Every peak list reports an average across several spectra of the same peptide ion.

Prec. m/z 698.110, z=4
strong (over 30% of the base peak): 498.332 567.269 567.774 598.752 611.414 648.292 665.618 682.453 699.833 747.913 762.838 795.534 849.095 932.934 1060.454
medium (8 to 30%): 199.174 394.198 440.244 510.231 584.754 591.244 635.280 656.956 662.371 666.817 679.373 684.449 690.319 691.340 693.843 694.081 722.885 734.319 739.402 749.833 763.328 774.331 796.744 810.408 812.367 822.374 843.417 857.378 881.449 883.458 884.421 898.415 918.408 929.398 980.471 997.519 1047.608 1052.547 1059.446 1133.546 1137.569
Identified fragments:
mz,ion
682.453,y6
795.534,y7
498.332,y4
598.752,b10 2+
611.414,y5
747.913,y14 2+
665.618,b18 3+
762.838,b14 2+
648.292,b11 2+
849.095,y23 3+
693.843,prec-NH3 4+
1047.608,y9
763.328,b14 2+ iso1
739.402,y14-NH3 2+
929.398,b17 2+
1059.446,b9
734.319,b13 2+
Sequence: MIGTHFEENHVATGFAN(deam)HLAIPILR (prob. 99%)
Mods: deamidation on N17
Formula: C126H193N35O35S
Theoretical neutral mass: 2788.4119 Da
Explained intensity: 42%
Residues whose order the peaks leave open: M1-I2, G3-N9, A12-T13, F15-A16, P22-R25

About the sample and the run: Source organism: Zea mays. Dissociation method: CID.